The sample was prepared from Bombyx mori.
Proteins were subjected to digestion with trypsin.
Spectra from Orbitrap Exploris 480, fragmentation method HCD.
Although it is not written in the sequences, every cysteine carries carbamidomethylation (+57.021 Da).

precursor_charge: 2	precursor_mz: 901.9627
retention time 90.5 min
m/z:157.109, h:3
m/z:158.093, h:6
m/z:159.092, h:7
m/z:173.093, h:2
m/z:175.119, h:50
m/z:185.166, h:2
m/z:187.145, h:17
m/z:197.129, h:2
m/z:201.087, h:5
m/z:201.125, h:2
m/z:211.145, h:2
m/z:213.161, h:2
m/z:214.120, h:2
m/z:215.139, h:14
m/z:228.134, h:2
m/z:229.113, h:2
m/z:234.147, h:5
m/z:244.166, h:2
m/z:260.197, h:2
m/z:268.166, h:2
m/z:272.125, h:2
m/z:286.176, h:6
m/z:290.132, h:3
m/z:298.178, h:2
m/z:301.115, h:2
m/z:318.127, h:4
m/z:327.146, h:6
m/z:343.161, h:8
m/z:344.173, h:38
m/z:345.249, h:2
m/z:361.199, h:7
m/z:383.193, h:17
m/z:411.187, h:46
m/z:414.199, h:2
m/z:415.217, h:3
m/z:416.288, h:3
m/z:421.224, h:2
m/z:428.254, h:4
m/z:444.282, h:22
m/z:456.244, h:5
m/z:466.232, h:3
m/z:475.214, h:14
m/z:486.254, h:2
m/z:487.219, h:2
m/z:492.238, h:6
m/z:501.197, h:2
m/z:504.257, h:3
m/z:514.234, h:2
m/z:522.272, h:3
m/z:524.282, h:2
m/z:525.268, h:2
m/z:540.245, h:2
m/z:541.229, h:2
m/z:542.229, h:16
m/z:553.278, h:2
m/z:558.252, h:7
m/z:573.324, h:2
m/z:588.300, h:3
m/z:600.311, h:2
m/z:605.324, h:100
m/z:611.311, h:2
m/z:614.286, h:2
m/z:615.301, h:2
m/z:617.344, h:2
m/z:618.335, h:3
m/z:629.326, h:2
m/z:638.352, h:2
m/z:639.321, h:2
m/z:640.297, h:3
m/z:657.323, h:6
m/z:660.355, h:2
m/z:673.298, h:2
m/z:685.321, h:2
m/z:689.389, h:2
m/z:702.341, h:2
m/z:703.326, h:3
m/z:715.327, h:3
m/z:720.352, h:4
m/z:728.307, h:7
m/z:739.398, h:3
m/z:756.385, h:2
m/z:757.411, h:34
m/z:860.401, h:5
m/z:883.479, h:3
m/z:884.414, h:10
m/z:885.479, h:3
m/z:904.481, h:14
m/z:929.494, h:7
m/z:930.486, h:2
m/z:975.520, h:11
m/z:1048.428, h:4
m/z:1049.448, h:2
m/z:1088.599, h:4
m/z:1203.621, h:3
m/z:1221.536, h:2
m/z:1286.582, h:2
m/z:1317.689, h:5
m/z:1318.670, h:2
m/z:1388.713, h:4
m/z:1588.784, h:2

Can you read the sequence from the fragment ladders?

The precursor, m/z 901.9627 with charge state 2+, has neutral mass 1801.911 Da.

Here is the y series, read from the C-terminus and starting from water plus a proton (19.018):
y2 234.147: +215.129 = possibly K + S (order not shown)
y4 444.282: +210.135 = possibly L/I + P (order not shown)
y5 573.324: +129.042 = E
y6 660.355: +87.031 = S
y7 757.411: +97.056 = P
y8 904.481: +147.070 = F
y9 975.520: +71.039 = A
y10 1088.599: +113.079 = L/I
y11 1203.621: +115.022 = D
y13 1388.713: +185.092 = possibly A + N, or G + Q (order not shown)
y15 1588.784: +200.071 = possibly A + E (order not shown)
Spacing between the final y ion and MH+: 214.13 = possibly L/I + T (order not shown)

b series from the N-terminal end, starting value H+ (1.007):
b2 215.139: +214.132 = possibly L/I + T (order not shown)
b3 286.176: +71.037 = A
b4 415.217: +129.041 = E
b5 486.254: +71.037 = A
b7 715.327: +229.073 = possibly D + N (order not shown)

From b 486.254, y 1203.621 and the neutral mass: 114.05 = N

Result: {214.132}AEANDLAFPSE{210.135}{215.129}, incomplete where a mass is shown. Each L may be isoleucine.

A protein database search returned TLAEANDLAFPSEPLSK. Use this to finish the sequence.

The gap of 214.132 is TL, calculated 214.132.
The gap of 210.135 is PL, calculated 210.137.
The gap of 215.129 is SK, calculated 215.127.
The whole peptide comes to 1801.910 Da, against 1801.911 measured.

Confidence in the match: 0.99
Fragment annotation:
187.145,a2
197.129,b2-18
215.139,b2
234.147,y2
268.166,b3-18
272.125,internal AEA
286.176,b3
298.178,internal PLS
301.115,internal AND
343.161,internal NDL
411.187,internal PSEP
414.199,internal ANDL
415.217,b4
444.282,y4
486.254,b5
573.324,y5
660.355,y6
715.327,b7
739.398,y7-18
757.411,y7
904.481,y8
975.520,y9
1088.599,y10
1203.621,y11
1317.689,y12
1388.713,y13
1588.784,y15